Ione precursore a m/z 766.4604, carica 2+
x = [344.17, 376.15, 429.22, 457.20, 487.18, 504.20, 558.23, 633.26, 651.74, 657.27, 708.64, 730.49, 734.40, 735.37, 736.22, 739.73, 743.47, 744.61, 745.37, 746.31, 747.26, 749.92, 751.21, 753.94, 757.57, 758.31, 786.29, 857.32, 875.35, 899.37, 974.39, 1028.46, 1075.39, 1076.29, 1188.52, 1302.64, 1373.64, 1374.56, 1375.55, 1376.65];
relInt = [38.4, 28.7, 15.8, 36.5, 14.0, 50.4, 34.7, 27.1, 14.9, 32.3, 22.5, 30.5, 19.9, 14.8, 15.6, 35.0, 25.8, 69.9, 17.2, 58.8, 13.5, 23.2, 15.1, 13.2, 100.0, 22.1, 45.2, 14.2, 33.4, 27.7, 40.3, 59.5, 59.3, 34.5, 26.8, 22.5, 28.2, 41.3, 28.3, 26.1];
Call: [TMT6plex]-NLTVELEQK[TMT6plex] (high, 99%)
Calculated monoisotopic mass: 1530.9023 Da
Error: +2.6 ppm
Intensity explained: 62%
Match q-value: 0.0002
Order not shown by the fragments: none
Marked peaks: 344.17 -> b1, 376.15 -> y1, 429.22 -> a2, 457.20 -> b2, 487.18 -> y2-NH3, 504.20 -> y2, 558.23 -> b3, 633.26 -> y3, 657.27 -> b4, 746.31 -> y4, 747.26 -> y4 M+1, 757.57 -> p-H2O 2+, 786.29 -> b5, 857.32 -> y5-H2O, 875.35 -> y5, 899.37 -> b6, 974.39 -> y6, 1028.46 -> b7, 1075.39 -> y7, 1076.29 -> y7 M+1, 1188.52 -> y8

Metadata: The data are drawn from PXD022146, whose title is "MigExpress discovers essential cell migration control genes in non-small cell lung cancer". Taxon: Homo sapiens. The sample: material: cultured cells (cell lysate); medium: RPMI with 10% FBS. enzyme=trypsin. The fragmentation method was CID, and the measurements were made on Orbitrap Fusion Lumos. Fragment tolerance: 0.5 m/z.